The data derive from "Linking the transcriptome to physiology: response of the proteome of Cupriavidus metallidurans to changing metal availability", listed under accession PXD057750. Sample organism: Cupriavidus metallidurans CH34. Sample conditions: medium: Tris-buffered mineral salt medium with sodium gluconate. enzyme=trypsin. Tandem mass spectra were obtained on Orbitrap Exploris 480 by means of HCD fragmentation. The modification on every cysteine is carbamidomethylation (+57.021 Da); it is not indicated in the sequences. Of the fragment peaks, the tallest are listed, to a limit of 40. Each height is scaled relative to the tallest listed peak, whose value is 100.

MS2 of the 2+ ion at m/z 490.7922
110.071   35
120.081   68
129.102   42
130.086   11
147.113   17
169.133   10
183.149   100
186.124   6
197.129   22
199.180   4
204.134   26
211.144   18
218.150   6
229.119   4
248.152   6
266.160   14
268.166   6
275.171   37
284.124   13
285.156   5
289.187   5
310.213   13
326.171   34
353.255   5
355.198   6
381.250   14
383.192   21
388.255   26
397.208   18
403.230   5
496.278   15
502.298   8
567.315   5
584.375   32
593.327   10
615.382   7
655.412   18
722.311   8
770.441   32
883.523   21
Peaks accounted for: 147.113 = y1 +K | 204.134 = y2 +G | 275.171 = y3 +A | 388.255 = y4 +I | 584.375 = y6 +PV | 655.412 = y7 +A | 770.441 = y8 +D | 883.523 = y9 +L | 211.144 = b2 +PL | 326.171 = b3 +D | 397.208 = b4 +A | 593.327 = b6 +PV | 129.102 = y1-H2O | 130.086 = y1-NH3 | 186.124 = y2-H2O | 183.149 = a2 | 169.133 = internal-PV-CO | 197.129 = internal-PV | 229.119 = internal-LD | 268.166 = internal-APV | 284.124 = internal-DAP | 310.213 = internal-PVI | 381.250 = internal-APVI | 383.192 = internal-DAPV
Proposed sequence: PLDAPVIAGK (prob. 99%)
Modifications: none
Chemical formula: C45H77N11O13
Precursor mass error: -0.4 ppm
Matched intensity: 73%
Bond coverage: 8 of 9
Source protein: Uracil phosphoribosyltransferase (upp, Q1LQA2)
Order taken from the database: P5-V6